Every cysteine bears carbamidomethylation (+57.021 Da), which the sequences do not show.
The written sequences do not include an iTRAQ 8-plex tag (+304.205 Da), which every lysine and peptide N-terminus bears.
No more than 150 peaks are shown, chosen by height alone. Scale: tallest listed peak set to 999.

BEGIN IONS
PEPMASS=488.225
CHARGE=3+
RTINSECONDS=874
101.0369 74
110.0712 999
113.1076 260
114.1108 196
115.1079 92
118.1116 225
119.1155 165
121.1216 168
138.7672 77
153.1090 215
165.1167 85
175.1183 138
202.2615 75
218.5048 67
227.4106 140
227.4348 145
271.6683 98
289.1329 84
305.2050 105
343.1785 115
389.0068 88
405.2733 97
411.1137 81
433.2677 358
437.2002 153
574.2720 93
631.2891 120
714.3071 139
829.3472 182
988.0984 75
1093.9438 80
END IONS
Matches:
  QHDM[Oxidation]GHMMR: 95%
Formula: C51[13C]7H95N20[15N]O17S3; Calculated mass: 1461.6582 Da; Intensity explained: 64%; Cleavages seen: 5 of 8; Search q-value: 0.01; Protein's organism: Capra hircus; Neutral mass: 1461.653 Da
Annotation:
110.07,imm. H
113.11,reporter ion
114.11,reporter ion
115.11,reporter ion
118.11,reporter ion
119.12,reporter ion
121.12,reporter ion
175.12,y1+
289.13,y2-NH3+
343.18,b3++
405.27,a1+
433.27,b1+
437.20,y3+
631.29,y5+

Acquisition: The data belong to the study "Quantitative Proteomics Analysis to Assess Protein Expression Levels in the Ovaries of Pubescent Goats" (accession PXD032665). Species of origin: Capra hircus. Conditions of this sample: strain: Anhui white goat; material: ovary; itraq mix: prepubertal and pubertal ovaries. The digesting enzyme was trypsin. The instrument in this experiment was Q Exactive HF.